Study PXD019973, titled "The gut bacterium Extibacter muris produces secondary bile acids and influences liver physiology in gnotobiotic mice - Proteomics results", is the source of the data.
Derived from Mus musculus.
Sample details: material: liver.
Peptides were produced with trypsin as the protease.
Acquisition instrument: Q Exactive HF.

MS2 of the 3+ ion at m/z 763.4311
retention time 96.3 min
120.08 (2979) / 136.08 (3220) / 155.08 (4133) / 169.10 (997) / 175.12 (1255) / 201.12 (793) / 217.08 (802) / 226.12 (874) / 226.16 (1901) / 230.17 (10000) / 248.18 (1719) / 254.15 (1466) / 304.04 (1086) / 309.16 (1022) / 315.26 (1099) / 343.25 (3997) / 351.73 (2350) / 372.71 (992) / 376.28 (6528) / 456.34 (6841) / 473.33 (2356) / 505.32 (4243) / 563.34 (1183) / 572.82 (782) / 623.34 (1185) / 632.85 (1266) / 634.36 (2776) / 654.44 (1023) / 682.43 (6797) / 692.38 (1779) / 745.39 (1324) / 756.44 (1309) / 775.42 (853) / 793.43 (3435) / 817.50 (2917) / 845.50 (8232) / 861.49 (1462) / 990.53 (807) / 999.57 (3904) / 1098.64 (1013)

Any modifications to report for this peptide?
Yes, the peptide is modified: a TMT 6/10/11-plex tag on the N-terminus and a TMT 6/10/11-plex tag on K16.

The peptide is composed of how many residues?
Length: 16 residues.

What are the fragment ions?
immonium Y: 136.08
internal PG: 155.08
internal LS: 201.12
internal SE: 217.08
intact tag: 230.17
internal PGV: 254.15
a(1): 315.26
b(1): 343.25
y(4)-H2O++: 372.71
y(1): 376.28
b(2): 456.34
y(2): 505.32
y(3): 634.36
a(4): 654.44
b(4): 682.43
y(4)-NH3: 745.39
a(5): 817.50
b(5): 845.50
y(5): 861.49
y(6): 990.53
b(7): 999.57
b(8): 1098.64

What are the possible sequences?
(tmt)-LLPEYPGVLSEVQEEK(tmt)
Assignment confidence: 0.99